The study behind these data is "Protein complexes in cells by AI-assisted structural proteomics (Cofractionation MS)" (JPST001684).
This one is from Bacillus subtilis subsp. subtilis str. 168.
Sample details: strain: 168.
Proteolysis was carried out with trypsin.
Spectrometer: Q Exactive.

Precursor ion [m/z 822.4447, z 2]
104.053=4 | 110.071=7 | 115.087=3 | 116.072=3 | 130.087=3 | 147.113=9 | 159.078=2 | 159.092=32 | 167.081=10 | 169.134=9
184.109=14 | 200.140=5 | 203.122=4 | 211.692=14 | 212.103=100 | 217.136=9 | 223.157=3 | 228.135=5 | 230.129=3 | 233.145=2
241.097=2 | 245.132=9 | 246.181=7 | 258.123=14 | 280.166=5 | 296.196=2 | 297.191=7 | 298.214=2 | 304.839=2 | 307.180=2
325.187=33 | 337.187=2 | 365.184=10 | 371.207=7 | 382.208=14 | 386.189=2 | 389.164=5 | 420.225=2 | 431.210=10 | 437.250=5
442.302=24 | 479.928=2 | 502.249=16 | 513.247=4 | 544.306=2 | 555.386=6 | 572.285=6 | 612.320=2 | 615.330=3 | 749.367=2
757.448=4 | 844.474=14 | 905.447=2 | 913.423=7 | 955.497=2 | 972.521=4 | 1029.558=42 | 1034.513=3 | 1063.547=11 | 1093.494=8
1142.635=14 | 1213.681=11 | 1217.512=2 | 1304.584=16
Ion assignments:
imm(M)	104.053
y1-17	130.087
y1	147.113
imm(W)	159.092
a2	217.136
b2	245.132
y2	246.181
PVV internal	296.196
WAL internal	371.207
MWA internal	389.164
b3	431.210
y4	442.302
b4	502.249
y5	555.386
b5	615.330
y7	757.448
y8	844.474
y9-17	955.497
y9	972.521
y10	1029.558
y11	1142.635
y12	1213.681
Candidate peptides:
#1 LMWALGQSSDLPVVK 99%
PTMs: none
Molecular formula: C75H122N18O21S
Monoisotopic mass: 1642.8753 Da
Bond coverage: 11 of 14
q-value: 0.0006
Protein: L-asparaginase 1 (ansA, P26900)
Species: Bacillus subtilis
Order taken from the database: L1-M2, S9-D10, P12-V13